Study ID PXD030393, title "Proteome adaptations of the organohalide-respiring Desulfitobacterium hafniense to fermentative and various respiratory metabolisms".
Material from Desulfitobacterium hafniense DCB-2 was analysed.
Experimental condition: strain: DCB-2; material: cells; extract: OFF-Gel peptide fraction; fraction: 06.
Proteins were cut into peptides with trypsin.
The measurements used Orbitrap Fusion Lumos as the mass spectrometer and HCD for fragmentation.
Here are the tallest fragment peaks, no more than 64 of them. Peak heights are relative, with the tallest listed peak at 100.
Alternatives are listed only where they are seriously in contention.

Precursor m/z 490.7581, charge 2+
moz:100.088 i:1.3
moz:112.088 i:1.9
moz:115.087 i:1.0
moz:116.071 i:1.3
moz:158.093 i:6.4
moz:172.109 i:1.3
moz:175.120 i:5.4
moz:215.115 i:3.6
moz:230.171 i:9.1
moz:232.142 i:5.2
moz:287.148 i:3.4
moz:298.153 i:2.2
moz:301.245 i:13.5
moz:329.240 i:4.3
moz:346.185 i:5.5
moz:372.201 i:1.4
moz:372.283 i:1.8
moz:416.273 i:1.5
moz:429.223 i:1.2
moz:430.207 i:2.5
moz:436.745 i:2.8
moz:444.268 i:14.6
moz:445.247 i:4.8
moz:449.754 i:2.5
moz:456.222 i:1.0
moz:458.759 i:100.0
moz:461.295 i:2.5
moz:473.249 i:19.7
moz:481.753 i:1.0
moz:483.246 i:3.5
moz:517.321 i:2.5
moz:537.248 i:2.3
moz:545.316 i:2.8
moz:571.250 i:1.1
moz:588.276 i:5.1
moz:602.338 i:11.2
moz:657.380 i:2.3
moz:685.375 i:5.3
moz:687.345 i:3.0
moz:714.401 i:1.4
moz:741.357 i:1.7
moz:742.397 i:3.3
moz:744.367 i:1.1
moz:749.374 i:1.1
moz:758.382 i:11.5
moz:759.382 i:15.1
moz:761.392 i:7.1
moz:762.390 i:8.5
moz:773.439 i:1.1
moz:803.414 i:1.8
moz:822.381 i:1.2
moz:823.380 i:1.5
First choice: [+229.1629]-VDTGM[+15.9949]GR
Confidence: 99%
PTMs: a TMT 6/10/11-plex tag on the N-terminus and oxidation on M5
Calculated mass: 979.4960 Da
Error: +5.8 ppm
Share of listed intensity explained: 70%
Backbone bonds with an ion: 6 of 6
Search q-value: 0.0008
Measured neutral mass: 979.502 Da
Residues the ladder does not order: none
Interpreted peaks:
ion	m/z
y1 +R	175.120
y2 +G	232.142
y5 +TGM[+15.9949]	537.248
b1 +[+229.1629]-V	329.240
b2 +D	444.268
b3 +T	545.316
b4 +G	602.338
b5 +M[+15.9949]	749.374
y1-NH3	158.093
y2-NH3	215.115
y4-CH4SO	372.201
y5-CH4SO	473.249
y6-CH4SO	588.276
b5-CH4SO	685.375
b6-CH4SO	742.397
a1	301.245
a2	416.273
a3	517.321
precursor-CH4SO++	458.759
precursor-H2O++	481.753
imm(R-NH3)	112.088
intact tag	230.171